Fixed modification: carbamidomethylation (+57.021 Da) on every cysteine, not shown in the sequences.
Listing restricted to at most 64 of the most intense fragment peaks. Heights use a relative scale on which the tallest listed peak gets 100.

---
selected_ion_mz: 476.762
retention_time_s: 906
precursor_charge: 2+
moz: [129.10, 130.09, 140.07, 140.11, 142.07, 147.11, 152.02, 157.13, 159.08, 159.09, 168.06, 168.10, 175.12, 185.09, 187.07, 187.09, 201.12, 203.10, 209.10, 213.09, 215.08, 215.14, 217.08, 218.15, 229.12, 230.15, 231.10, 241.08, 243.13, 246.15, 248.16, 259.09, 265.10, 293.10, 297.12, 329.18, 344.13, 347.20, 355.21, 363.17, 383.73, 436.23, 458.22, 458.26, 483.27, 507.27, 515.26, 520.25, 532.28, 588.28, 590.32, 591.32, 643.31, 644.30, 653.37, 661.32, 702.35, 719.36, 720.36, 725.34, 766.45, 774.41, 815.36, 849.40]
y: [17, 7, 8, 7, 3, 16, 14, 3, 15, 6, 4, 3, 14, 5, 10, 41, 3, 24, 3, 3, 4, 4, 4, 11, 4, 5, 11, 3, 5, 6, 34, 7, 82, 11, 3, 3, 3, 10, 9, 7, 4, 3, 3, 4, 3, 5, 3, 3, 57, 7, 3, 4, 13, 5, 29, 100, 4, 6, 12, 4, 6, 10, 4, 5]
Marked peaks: 129.10 is y1-H2O, 130.09 is y1-NH3, 147.11 is y1, 159.08 is a2, 187.07 is b2, 201.12 is y2-NH3, 218.15 is y2, 355.21 is y3, 383.73 is y7(2+), 483.27 is y4, 653.37 is y6, 766.45 is y7
First choice: DAIGIQHAK - confident
PTMs: none | Formula: C41H69N13O13 | Theoretical neutral mass: 951.5138 Da | Bond coverage: 6 of 8 | Neutral mass: 951.509 Da | Peptide ends: one end was not made by the enzyme | Order not shown by the fragments: D1-A2, G4-I5

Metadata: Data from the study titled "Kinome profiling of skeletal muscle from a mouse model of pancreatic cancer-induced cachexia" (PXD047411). Organism: Mus musculus. The sample: strain: C57BL/6J; material: quadriceps muscle; extract: multiplexed kinase inhibitor bead enrichment. Protein digestion was performed with trypsin. Mass spectrometer: Q Exactive HF. Fragmentation method: HCD.